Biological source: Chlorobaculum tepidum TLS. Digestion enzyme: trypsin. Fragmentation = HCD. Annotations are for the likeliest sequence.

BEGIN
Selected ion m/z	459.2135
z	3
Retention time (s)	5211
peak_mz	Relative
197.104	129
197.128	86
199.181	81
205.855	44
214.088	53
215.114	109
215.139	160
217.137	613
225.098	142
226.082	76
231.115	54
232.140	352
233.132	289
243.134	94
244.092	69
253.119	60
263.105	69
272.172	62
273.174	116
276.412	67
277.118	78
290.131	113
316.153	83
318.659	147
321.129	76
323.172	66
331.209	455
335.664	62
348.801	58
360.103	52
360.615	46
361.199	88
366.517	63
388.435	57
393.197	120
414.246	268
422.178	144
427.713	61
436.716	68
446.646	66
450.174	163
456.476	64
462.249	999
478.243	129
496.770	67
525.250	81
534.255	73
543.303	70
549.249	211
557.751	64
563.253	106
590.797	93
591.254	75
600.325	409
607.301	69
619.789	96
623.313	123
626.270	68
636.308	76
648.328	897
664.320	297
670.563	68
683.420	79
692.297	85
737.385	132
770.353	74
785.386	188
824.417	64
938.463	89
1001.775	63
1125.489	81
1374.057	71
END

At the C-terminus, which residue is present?
Arginine (R)

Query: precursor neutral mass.
1374.619 Da, which is the difference m/z − 1.00728 multiplied by 3.

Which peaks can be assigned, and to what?
b_2-CH4SO (197.13), y_2-NH3 (215.11), y_2 (232.14), a_2 (233.13), y_5-NH3^2+ (316.15), y_3 (331.21), y_6^2+ (393.20), y_7-H2O^2+ (427.71), y_7^2+ (436.72), y_4 (462.25), y_9-H2O^2+ (549.25), y_5 (648.33), y_6 (785.39)

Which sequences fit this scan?
M[Oxidation]LENSHWMVGR (very high)